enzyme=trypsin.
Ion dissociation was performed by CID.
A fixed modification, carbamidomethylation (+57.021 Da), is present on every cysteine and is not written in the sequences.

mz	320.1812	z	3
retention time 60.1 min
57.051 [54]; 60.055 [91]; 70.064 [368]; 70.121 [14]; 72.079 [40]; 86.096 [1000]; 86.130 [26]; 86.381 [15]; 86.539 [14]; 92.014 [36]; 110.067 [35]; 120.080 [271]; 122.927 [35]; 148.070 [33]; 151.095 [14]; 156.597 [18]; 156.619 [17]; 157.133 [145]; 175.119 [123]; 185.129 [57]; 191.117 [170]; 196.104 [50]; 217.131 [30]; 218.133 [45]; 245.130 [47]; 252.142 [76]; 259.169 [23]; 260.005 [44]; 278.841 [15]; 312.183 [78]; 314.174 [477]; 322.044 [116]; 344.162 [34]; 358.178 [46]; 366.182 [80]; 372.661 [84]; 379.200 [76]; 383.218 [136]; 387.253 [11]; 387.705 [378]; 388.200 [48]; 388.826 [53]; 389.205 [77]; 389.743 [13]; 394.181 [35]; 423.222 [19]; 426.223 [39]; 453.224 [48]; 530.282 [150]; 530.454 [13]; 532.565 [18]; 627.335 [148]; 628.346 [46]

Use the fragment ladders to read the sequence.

In neutral form, the 3+ precursor at m/z 320.1812 has a mass of 957.522 Da.

y series | from C-terminus | start H2O + H+ (19.018):
y1 175.119: +156.101 = R
y2 312.183: +137.064 = H
y3 383.218: +71.035 = A
y4 530.282: +147.064 = F
y5 627.335: +97.053 = P
From: last y ion; to: whole peptide (MH+); difference: 331.19 = a gap, left open

From these steps alone: [gap 331.19]PFAHR.

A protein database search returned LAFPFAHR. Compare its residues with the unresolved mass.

Gap 331.19 -> LAF (331.190)
Its calculated mass is 957.518 Da, and the precursor gives 957.522.

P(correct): 99%
Peaks accounted for: 175.119: y1 | 312.183: y2 | 383.218: y3 | 530.282: y4 | 627.335: y5 | 314.174: y5++ | 387.705: y6++ | 423.222: y7++ | 185.129: b2 | 366.182: y3-NH3 | 379.200: y6-NH3++ | 157.133: a2 | 217.131: internal FP-CO | 245.130: internal FP | 453.224: internal PFAH | 70.064: immonium P | 86.096: immonium L/I | 120.080: immonium F